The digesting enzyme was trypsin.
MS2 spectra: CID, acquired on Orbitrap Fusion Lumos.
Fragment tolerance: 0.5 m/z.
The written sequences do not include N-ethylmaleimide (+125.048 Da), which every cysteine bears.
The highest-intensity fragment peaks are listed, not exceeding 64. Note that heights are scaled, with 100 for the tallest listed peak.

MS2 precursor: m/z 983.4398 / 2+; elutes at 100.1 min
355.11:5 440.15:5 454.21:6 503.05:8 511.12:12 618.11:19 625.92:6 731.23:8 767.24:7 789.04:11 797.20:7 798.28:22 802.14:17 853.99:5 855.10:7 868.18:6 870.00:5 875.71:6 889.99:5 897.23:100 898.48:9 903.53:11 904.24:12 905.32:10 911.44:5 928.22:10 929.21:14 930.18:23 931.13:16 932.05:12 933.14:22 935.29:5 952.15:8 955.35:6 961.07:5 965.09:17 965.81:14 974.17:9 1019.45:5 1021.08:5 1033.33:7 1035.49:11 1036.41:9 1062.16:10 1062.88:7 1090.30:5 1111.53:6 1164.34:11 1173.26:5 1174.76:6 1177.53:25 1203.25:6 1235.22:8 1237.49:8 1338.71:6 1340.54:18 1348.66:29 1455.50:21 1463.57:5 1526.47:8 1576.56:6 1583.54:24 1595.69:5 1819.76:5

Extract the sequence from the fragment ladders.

The precursor ion at m/z 983.4398 carries charge 2+, so its neutral mass is 1964.865 Da.

y series, C-terminal end first, starting from the mass of water plus a proton (19.018):
y? 503.05: +484.03 = residues not identified by this step
y? 618.11: +115.06 = D
y? 731.23: +113.12 = L/I
y? 802.14: +70.91 = A
y? 933.14: +131.00 = M
y? 1062.16: +129.02 = E
y? 1177.53: +115.37 = D
y? 1340.54: +163.01 = Y
y? 1455.50: +114.96 = D
y? 1526.47: +70.97 = A
y? 1583.54: +57.07 = G
From the last y ion to the intact peptide (MH+): 382.33 = residues not identified by this step

For the b series, read from the N-terminus and start from a proton (1.007):
b? 440.15: +439.14 = residues not identified by this step
b? 511.12: +70.97 = A
b? 789.04: +277.92 = a gap (could be D + Y, or F + M, or M + M(+15.99), in either order)
b? 904.24: +115.20 = D
b? 1033.33: +129.09 = E
b? 1164.34: +131.01 = M
b? 1235.22: +70.88 = A
b? 1348.66: +113.44 = L/I
b? 1463.57: +114.91 = D
b? 1576.56: +112.99 = L/I
b? 1819.76: +243.20 = a gap (could be D + K/Q, or E + N, or G + W, or R + S, in either order)
The gap from the last b ion to the whole peptide (MH+, less water) is 128.10, which corresponds to K/Q

Together the steps give [382.33]GADYDEMALDL[243.20](K/Q), with each open stretch written as its mass. Mass does not tell L from I, so L stands for either.

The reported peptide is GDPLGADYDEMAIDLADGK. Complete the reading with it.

382.33 = GDPL (calculated 382.185)
243.20 = ADG (calculated 243.086)
The whole peptide comes to 1964.867 Da, against 1964.865 measured.

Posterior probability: 99%
Peak assignments: 355.11: a4; 440.15: b5; 503.05: y5; 511.12: b6; 618.11: y6; 731.23: y7; 789.04: b8; 802.14: y8; 897.23: y17++; 904.24: b9; 933.14: y9; 974.17: precursor-H2O++; 1033.33: b10; 1062.16: y10; 1164.34: b11; 1177.53: y11; 1235.22: b12; 1340.54: y12; 1348.66: b13; 1455.50: y13; 1463.57: b14; 1526.47: y14; 1576.56: b15; 1583.54: y15; 1819.76: b18